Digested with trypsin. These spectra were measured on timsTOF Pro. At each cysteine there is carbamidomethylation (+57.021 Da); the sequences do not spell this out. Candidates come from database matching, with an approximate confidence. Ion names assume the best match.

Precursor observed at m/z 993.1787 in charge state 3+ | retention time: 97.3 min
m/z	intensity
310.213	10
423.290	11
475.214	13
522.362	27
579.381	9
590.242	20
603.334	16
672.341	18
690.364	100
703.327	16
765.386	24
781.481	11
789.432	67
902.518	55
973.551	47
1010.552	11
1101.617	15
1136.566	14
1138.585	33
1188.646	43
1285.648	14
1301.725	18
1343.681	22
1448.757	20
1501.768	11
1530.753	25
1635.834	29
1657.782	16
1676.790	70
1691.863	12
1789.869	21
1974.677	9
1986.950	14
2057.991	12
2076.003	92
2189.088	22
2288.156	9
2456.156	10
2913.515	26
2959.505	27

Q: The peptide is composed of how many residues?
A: The peptide has 27 residues.

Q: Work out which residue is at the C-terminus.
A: Lysine, K.

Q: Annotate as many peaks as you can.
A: 603.334 -> y5; 690.364 -> y6 +S; 789.432 -> y7 +V; 902.518 -> y8 +L; 973.551 -> y9 +A; 1101.617 -> y10 +Q; 1188.646 -> y11 +S; 1301.725 -> y12 +L; 1448.757 -> y13 +M[+15.9949]; 1691.863 -> y15 +GW; 2456.156 -> y22; 310.213 -> b3 +VPI; 423.290 -> b4 +L; 522.362 -> b5 +V; 579.381 -> b6 +G; 781.481 -> b8 +TT; 1010.552 -> b10 +ND; 1343.681 -> b13 +EFG; 1676.790 -> b15 +WM[+15.9949]; 1789.869 -> b16 +L; 2076.003 -> b19 +SQA; 2189.088 -> b20 +L; 2288.156 -> b21 +V; 1986.950 -> b18-H2O; 2057.991 -> b19-H2O

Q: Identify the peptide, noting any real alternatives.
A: VPILVGTTNDEFGWM[+15.9949]LSQALVSEDVLK
Match probability: 99%

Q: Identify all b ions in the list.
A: b3, b4, b5, b6, b8, b10, b13, b15, b16, b19, b20 and b21.

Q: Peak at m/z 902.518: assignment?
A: You are looking at y8 at m/z 902.518, which corresponds to the last 8 residues (LVSEDVLK), charge 1+.

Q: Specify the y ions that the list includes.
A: y5, y6, y7, y8, y9, y10, y11, y12, y13, y15 and y22.

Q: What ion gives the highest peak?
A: That's y6 at m/z 690.364, in other words the last 6 residues (SEDVLK), charge 1+.